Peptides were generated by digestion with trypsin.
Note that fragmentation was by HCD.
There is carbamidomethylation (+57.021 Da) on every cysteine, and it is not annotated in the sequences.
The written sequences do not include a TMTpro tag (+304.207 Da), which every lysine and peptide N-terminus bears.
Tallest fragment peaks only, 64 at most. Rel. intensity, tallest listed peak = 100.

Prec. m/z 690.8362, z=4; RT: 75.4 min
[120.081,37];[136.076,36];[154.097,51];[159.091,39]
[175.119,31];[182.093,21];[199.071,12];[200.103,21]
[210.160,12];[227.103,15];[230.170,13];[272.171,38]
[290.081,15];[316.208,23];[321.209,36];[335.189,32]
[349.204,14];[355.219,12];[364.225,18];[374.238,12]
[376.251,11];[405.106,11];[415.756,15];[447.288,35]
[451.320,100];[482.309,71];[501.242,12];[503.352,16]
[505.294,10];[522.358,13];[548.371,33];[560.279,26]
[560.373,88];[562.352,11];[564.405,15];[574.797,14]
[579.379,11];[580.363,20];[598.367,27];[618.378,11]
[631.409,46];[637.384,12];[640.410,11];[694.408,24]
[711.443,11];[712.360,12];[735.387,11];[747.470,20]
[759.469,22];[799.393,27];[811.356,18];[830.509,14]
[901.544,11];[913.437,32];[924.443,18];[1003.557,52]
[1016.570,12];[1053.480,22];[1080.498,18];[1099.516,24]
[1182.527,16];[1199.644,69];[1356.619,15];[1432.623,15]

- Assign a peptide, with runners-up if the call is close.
  AALAQAADCEVEQWNSDDPIPR (confidence 0.99)

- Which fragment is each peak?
  175.119 (y1), 272.171 (y2), 482.309 (y4), 712.360 (y6), 799.393 (y7), 913.437 (y8), 1099.516 (y9), 1356.619 (y11), 376.251 (b1), 447.288 (b2), 560.373 (b3), 631.409 (b4), 759.469 (b5), 830.509 (b6), 901.544 (b7), 1016.570 (b8), 405.106 (int. DCE), 159.091 (imm. W)

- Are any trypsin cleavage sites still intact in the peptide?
  No site was missed.

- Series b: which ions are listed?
  b1, b2, b3, b4, b5, b6, b7 and b8.